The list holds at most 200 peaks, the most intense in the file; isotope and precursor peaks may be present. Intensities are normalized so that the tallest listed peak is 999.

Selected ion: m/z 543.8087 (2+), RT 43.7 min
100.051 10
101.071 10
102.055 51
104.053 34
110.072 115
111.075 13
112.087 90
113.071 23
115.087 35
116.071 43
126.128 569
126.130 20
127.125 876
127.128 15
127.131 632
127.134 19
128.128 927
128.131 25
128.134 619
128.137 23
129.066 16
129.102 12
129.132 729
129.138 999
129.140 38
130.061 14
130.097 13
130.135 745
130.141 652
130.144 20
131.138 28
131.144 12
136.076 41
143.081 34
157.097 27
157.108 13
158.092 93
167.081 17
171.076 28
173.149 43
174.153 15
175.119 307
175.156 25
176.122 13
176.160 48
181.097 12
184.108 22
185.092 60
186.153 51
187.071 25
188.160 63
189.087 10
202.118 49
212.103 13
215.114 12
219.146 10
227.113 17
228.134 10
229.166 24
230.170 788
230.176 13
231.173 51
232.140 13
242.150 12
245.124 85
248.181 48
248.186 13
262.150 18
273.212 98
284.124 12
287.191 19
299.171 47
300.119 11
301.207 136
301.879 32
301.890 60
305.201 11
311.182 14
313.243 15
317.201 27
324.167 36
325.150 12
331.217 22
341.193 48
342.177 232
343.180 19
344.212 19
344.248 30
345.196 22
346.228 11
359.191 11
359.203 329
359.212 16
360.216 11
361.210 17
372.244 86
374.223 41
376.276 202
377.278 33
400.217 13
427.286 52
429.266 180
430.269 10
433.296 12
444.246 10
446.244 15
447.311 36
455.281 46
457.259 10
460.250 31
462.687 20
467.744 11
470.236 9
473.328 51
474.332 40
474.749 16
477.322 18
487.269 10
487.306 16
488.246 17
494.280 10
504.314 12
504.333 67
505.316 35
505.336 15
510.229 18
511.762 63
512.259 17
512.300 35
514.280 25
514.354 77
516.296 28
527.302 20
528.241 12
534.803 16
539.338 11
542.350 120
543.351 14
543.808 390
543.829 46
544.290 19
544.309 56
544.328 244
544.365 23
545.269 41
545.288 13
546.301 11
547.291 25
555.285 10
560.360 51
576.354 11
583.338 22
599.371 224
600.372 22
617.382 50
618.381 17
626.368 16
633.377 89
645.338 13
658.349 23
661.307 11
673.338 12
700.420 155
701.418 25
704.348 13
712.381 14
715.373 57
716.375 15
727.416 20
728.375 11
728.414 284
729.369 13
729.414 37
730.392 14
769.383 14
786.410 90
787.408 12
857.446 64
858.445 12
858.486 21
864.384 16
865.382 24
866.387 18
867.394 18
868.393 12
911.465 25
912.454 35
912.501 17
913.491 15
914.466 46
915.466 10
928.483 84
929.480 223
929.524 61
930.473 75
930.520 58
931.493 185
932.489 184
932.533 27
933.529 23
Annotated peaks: y1+ +R (175.119); y2+ +S (262.150); y3+ +P (359.203); y4+ +E (488.246); y6+ +IG (658.349); y7+ +G (715.373); y8+ +A (786.410); b1+ +[TMT6plex]-A (301.207); b2+ +A (372.244); b3+ +G (429.266); b5+ +IG (599.371); b6+ +E (728.414); b8+ +PS (912.501); y1-H2O+ (157.108); y1-NH3+ (158.092); y2-NH3+ (245.124); y3-H2O+ (341.193); y3-NH3+ (342.177); y4-H2O+ (470.236); y5-NH3+ (528.241); y8-NH3+ (769.383); a1+ (273.212); a2+ (344.248); a6+ (700.420); precursor-H2O++ (534.803); precursor++ (543.808); int(GIG) (228.134); int(AGI) (242.150); int(GEP) (284.124); int(AGIG) (299.171); immonium E (102.055); immonium R-NH3 (112.087); whole tag (230.170); reporter ion (126.128); reporter ion (126.130); reporter ion (127.125); reporter ion (127.128); reporter ion (127.131); reporter ion (127.134); reporter ion (128.128); reporter ion (128.131); reporter ion (128.134); reporter ion (128.137); reporter ion (129.132); reporter ion (129.138); reporter ion (129.140); reporter ion (130.135); reporter ion (130.141); reporter ion (130.144); reporter ion (131.138); reporter ion (131.144); y1+ M+1 (176.122); whole tag M+1 (231.173); y3-NH3+ M+1 (343.180); b3+ M+1 (430.269); precursor++ M+1 (544.309); b5+ M+1 (600.372); a6+ M+1 (701.418); y7+ M+1 (716.375); b6+ M+1 (729.414); y8+ M+1 (787.408)
Peptide matches:
1) [TMT6plex]-AAGIGEPSR (near certain)
Modified residues: a TMT 6/10/11-plex tag on the N-terminus; Theoretical neutral mass: 1085.6032 Da; Error: -0.3 ppm; Matched intensity: 70%; Protein match: Titin (Ttn, A2ASS6); Position in protein: 16448-16456; Measured neutral mass: 1085.603 Da; Termini: one end was not made by the enzyme

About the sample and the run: Species: Mus musculus. Hearts lysed with or without subcellular fractionation, reduced (TCEP), alkylated (CAM), methanol/chloroform precipitated, trypsin digested, TMT 10-plex labelled (adult) or label-free (e9.5), StageTip or high-pH reversed-phase fractionated into 10 fractions, LC-MS/MS on Q Exactive HF. Recorded for this sample: material: heart; mixed conditions: sexes and strains or genotypes in one TMT set; fraction: 3. The sample was digested using trypsin. The mass spectrometer used was Q Exactive HF, with HCD as the fragmentation method.